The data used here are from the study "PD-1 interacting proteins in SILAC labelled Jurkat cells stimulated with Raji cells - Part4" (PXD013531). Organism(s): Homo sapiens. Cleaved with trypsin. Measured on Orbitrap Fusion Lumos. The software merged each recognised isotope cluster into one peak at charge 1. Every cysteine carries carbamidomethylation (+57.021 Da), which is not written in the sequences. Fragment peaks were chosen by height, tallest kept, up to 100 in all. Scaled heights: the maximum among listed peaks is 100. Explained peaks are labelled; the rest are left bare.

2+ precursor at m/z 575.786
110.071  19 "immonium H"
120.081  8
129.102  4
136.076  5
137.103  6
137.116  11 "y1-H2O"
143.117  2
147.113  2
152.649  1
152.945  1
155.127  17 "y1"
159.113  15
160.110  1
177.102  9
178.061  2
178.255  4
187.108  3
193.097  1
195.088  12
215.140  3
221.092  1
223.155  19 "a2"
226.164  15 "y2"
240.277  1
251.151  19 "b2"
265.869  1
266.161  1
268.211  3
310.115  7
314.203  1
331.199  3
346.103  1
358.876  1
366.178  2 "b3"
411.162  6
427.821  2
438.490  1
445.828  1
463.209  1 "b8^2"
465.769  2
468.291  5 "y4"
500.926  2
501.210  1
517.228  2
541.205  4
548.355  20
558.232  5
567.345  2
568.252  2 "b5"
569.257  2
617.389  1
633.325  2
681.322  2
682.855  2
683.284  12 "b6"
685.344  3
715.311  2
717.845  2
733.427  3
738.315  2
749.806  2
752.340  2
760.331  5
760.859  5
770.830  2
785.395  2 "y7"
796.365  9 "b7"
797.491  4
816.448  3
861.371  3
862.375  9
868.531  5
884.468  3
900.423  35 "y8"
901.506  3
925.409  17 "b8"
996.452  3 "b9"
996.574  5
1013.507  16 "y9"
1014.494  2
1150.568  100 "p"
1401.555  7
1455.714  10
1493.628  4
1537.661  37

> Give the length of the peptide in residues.
The peptide is 10 residues long.

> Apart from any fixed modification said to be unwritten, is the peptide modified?
Yes, the peptide bears a heavy SILAC label on K10.

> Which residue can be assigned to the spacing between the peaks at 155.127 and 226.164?
Delta = 71.037; match: alanine (A) (residue mass 71.037).

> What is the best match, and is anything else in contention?
HLDMADLEAK[Label:13C(6)15N(2)] 0.99

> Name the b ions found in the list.
b2, b3, b5, b6, b7, b8 and b9.

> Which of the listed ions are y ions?
y1, y2, y4, y7, y8 and y9.

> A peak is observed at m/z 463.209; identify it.
The signal at m/z 463.209 corresponds to b8^2, namely the first 8 residues (HLDMADLE), charge 2+.